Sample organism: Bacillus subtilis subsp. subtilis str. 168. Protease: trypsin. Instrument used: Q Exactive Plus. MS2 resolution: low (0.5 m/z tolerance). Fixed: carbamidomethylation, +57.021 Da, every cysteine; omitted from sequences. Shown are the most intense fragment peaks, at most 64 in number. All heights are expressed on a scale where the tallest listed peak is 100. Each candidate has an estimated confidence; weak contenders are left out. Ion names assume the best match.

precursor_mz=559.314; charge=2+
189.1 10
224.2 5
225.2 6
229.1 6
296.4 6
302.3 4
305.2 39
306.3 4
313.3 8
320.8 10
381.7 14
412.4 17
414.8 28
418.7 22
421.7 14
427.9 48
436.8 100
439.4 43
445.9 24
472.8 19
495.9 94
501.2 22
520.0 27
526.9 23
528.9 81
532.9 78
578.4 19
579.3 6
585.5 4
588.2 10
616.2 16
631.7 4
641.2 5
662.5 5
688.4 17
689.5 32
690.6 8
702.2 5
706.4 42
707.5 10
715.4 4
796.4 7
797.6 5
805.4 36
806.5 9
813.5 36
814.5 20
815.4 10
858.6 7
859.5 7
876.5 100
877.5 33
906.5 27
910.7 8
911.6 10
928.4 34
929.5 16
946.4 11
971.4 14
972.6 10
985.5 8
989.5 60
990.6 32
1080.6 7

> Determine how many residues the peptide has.
Length: 11 residues.

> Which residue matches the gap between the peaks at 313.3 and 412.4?
Gap: 99.1 | Match: valine (V) | Residue mass: 99.1

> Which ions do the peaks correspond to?
b2-H2O = 224.2; b2-NH3 = 225.2; y3 = 305.2; b3 = 313.3; b4 = 412.4; y6 = 578.4; y6 iso1 = 579.3; y7-H2O = 688.4; y7 = 706.4; y7 iso1 = 707.5; b8-NH3 = 796.4; y8 = 805.4; y8 iso1 = 806.5; b8 = 813.5; b8 iso1 = 814.5; y9-H2O = 858.6; y9 = 876.5; y9 iso1 = 877.5; b10 = 971.4; b10 iso1 = 972.6; y10 = 989.5; y10 iso1 = 990.6

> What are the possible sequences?
KLAVQSADSAK (prob. 99%)

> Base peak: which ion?
m/z 876.5 is y9: the last 9 residues (AVQSADSAK), charge 1+.

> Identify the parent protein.
Methyl-accepting chemotaxis protein TlpA (tlpA, P39216), residues 520 to 530; number of other genes with the same peptide: 3.